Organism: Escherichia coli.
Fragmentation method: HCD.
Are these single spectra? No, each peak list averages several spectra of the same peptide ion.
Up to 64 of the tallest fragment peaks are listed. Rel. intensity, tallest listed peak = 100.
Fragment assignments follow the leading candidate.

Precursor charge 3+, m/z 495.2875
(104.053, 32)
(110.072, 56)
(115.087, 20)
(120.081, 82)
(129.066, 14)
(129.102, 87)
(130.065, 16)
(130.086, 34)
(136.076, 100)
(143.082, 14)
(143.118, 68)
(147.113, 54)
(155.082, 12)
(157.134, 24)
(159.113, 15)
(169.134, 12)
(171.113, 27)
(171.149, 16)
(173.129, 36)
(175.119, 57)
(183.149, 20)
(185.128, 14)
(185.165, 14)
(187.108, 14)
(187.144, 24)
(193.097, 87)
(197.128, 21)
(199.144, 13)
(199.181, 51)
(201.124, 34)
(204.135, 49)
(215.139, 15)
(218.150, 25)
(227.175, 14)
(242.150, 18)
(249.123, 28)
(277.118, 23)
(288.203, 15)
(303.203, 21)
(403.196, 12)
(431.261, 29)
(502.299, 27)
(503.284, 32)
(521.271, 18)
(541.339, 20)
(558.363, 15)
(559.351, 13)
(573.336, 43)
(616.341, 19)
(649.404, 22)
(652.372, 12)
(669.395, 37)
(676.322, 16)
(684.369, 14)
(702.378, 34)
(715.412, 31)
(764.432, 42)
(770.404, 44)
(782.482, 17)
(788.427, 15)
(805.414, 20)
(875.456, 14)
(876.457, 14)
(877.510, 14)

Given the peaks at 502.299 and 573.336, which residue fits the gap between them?
Between the peaks lies a gap of 71.037, matching alanine (A), for which the residue mass is 71.037.

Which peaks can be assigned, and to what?
129.102 = y1-H2O; 130.086 = y1-NH3; 147.113 = y1; 159.113 = y3^2+; 201.124 = y2-NH3; 218.150 = y2; 431.261 = y5; 502.299 = y6; 541.339 = b5; 573.336 = y7; 652.372 = b6-NH3; 669.395 = b6; 684.369 = y8-H2O; 702.378 = y8; 782.482 = b7

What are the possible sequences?
KLVAEQIEAAGGVAK (99%)

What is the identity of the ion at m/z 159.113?
The ion observed at m/z 159.113 is y3^2+. It represents the last 3 residues (VAK), charge 2+.

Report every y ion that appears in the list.
y1, y2, y3, y5, y6, y7 and y8.